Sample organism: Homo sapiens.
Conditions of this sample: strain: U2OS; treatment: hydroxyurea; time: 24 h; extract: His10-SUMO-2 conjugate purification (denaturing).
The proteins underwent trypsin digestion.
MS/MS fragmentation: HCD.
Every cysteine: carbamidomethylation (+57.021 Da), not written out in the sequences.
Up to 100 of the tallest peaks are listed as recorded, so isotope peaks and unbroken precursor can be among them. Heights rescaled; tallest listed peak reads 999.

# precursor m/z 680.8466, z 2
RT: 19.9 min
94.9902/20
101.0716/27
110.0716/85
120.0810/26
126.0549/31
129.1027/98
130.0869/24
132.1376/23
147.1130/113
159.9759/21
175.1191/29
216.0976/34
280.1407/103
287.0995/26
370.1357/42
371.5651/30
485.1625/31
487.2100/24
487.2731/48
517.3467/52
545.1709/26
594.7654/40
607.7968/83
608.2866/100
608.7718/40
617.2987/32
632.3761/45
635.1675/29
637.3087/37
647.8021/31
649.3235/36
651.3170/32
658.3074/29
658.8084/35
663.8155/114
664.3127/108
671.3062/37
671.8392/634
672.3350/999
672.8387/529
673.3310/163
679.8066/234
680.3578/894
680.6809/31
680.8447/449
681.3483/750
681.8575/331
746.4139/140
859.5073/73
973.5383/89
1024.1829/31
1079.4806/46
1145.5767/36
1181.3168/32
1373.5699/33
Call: QSGDNLNDTLRK
Conf.: confident
PTMs: none | Precursor error: +3.2 ppm | Cleavages seen: 7 of 11 | From protein: Zinc finger protein 106 (ZNF106, Q9H2Y7) | Location: 526-537 | Precursor neutral mass: 1359.679 Da | Order not fixed by the main ion series: Q1-S2, G3-D4, T9-R11
Peak identities:
mz,ion
101.07,a_1
129.10,y_1-H2O
130.09,y_1-NH3
147.11,y_1
216.10,b_2
287.10,internal GDN
370.14,b_4-H2O
485.16,b_5-NH3
487.27,y_8^2
517.35,y_4
607.80,b_11^2
632.38,y_5
671.84,precursor-H2O^2
672.34,precursor-NH3^2
672.84,precursor-NH3^2 isotope
680.84,precursor^2
746.41,y_6
859.51,y_7
973.54,y_8
1145.58,y_10